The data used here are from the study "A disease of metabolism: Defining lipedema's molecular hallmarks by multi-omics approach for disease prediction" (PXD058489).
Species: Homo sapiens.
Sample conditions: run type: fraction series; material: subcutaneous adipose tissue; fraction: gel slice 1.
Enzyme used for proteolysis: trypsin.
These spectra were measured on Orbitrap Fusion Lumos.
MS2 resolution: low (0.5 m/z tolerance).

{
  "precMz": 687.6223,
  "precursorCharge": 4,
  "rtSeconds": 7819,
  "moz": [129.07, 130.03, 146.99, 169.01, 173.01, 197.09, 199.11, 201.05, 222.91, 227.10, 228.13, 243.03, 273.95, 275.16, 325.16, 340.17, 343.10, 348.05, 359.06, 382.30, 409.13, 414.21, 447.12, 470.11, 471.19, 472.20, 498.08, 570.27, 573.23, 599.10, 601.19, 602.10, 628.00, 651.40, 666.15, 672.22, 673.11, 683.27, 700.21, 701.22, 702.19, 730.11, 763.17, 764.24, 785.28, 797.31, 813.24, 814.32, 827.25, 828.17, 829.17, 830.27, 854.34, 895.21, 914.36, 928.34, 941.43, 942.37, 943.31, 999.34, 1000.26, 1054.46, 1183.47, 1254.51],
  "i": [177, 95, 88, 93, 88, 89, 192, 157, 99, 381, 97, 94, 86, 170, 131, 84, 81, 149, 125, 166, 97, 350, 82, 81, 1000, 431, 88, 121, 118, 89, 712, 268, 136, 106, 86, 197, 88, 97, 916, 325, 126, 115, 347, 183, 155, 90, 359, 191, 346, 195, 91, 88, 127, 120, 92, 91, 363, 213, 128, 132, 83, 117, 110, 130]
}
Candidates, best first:
  SRDIEVLEGM[Oxidation]SLFAELSGNLVPVKK 99%
Chemical formula: C121H203N31O39S
Precursor error: +0.9 ppm
Matched intensity: 50%
Backbone bonds with an ion: 14 of 24
Measured neutral mass: 2746.460 Da
Explained peaks: 471.19 is y4; 700.21 is b6; 601.19 is b5; 941.43 is y9; 813.24 is b7; 701.22 is b6 isotope; 602.10 is b5 isotope; 672.22 is a6; 814.32 is b7 isotope; 275.16 is y2; 628.00 is y12^2+; 999.34 is b9; 1254.51 is y12; 854.34 is y8; 359.06 is b3; 570.27 is y5; 573.23 is a5; 1054.46 is y10; 1183.47 is y11; 914.36 is a8; 797.31 is y7 or y22^3+; 146.99 is y1; 1000.26 is b9 isotope